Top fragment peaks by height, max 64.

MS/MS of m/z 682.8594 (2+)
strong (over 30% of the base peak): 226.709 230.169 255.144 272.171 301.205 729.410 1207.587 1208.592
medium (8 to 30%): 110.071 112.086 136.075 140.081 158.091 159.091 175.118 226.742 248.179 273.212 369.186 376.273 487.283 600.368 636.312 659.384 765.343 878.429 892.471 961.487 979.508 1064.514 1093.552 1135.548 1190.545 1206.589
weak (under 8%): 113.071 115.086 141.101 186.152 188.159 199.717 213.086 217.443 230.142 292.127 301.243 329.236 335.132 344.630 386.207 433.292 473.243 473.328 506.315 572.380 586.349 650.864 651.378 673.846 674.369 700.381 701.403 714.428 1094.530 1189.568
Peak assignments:
112.086  immonium R-NH3
136.075  immonium Y
158.091  y1-NH3+
159.091  immonium W
175.118  y1+
230.169  cleaved tag
255.144  y2-NH3+
272.171  y2+
273.212  a1+
301.205  b1+
369.186  y3-NH3+
386.207  y3+
473.243  y4+
487.283  b2+
572.380  a3+
600.368  b3+
636.312  y5+
673.846  parent-H2O++
729.410  b4+
765.343  y6+
878.429  y7+
892.471  b5+
961.487  b6-H2O+
979.508  b6+
1064.514  y8+
1093.552  b7+
Best candidate: [TMT6plex]-AWLEYSNPR 99%
Calculated monoisotopic mass: 1363.7087 Da | Precursor mass error: -3.3 ppm | Share of listed intensity explained: 57% | Cleavages seen: 8 of 8 | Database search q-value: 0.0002 | Measured neutral mass: 1363.704 Da | Residues the ladder does not order: none

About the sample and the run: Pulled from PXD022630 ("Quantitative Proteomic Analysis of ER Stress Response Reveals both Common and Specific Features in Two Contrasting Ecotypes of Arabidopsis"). Sample source (organism): Arabidopsis thaliana. The study compares the proteome response to endoplasmic reticulum stress, induced by tunicamycin, in seedlings of two Arabidopsis ecotypes (Col and Ler) differing in stress sensitivity, with a bzip28 bzip60 double mutant in the Col background as a further control. Untreated and treated seedlings were analysed in three biological replicates using TMT isobaric labelling, so each run holds a mix of conditions. Conditions of this sample: material: whole seedlings. The digesting enzyme was trypsin. How were the spectra acquired? On Q Exactive, using HCD.